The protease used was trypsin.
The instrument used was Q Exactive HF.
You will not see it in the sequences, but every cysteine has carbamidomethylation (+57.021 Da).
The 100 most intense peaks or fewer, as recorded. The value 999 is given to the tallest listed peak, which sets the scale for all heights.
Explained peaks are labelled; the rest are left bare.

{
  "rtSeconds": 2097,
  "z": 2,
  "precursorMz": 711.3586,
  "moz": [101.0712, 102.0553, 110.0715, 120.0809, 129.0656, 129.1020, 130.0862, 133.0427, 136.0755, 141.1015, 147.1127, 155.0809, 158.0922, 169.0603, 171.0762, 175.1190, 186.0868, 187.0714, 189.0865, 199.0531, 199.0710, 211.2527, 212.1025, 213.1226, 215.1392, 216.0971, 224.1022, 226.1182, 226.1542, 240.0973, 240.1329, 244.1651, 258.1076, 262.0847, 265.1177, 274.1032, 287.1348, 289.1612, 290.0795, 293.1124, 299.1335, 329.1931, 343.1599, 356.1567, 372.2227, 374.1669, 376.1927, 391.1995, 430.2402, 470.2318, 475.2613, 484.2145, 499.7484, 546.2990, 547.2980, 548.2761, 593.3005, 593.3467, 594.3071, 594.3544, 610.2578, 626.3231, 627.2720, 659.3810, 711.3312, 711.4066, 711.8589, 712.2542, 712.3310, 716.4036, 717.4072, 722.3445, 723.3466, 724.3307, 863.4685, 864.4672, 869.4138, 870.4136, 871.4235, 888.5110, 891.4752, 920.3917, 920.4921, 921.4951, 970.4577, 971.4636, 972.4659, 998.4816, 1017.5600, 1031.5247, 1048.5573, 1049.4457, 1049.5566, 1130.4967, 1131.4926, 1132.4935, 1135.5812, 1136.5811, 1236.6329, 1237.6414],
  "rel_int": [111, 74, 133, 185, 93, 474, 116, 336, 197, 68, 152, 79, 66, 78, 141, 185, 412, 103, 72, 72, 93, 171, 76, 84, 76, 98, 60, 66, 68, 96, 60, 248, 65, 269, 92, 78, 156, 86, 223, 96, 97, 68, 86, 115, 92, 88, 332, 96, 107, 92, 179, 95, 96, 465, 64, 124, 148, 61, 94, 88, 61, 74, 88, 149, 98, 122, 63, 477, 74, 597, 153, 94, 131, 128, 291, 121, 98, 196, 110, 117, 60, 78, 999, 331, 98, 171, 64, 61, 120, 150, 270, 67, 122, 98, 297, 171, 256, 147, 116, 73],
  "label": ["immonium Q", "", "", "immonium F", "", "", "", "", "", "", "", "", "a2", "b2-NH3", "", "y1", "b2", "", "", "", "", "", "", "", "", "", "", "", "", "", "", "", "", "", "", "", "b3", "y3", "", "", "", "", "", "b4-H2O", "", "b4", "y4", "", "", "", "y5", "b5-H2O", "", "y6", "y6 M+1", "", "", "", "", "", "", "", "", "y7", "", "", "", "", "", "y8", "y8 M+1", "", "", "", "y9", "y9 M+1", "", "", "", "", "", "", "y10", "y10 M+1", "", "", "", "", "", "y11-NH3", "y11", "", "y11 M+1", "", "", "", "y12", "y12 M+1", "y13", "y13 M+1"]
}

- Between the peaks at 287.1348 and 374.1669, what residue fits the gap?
  The residue mass of serine (S) is 87.0320, which matches the gap of 87.0321.

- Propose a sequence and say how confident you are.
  {"ANTSQGFGIAVSGGR": "99%"}

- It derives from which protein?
  Tight junction protein ZO-1-like isoform X1 (LOC116307187, A0A6P8J083, Actinia tenebrosa), residues 233 to 247.

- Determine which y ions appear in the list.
  y1, y3, y4, y5, y6, y7, y8, y9, y10, y11, y12 and y13.

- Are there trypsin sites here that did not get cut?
  None were missed.

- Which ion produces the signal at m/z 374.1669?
  The signal at m/z 374.1669 is annotated b4: the first 4 residues (ANTS), charge 1+.